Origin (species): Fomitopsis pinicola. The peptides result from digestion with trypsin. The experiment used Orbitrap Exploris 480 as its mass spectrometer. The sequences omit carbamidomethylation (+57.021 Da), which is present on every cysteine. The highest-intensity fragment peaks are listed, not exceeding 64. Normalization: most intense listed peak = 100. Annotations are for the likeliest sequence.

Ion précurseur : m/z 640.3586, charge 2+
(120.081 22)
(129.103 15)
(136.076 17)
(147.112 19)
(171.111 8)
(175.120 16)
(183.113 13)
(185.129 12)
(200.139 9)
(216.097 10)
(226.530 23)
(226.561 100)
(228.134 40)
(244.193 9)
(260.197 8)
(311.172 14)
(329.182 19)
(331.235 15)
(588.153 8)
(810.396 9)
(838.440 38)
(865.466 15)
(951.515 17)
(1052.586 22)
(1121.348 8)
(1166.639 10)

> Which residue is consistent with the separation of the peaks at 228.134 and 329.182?
The separation is 101.048, consistent with threonine (T) at residue mass 101.048.

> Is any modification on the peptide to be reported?
No, none to report.

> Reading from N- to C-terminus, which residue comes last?
K, that is, lysine.

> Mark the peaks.
- y1 +K, 147.112
- y2 +L, 260.197
- y3 +A, 331.235
- y7, 838.440
- y8 +L, 951.515
- y9 +T, 1052.586
- y10 +N, 1166.639
- b2 +IN, 228.134
- b3 +T, 329.182
- y1-H2O, 129.103
- b3-H2O, 311.172
- a2, 200.139
- internal LA, 185.129
- internal NT, 216.097
- immonium F, 120.081

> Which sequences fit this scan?
INTLSCFLALK
Match probability: 99%

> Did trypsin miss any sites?
None were missed.

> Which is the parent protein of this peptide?
NAD-binding protein (FOMPIDRAFT_95628, S8FH93, Fomitopsis schrenkii), residues 157 to 167.

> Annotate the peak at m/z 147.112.
That's y1 at m/z 147.112, in other words the last residue (K), charge 1+.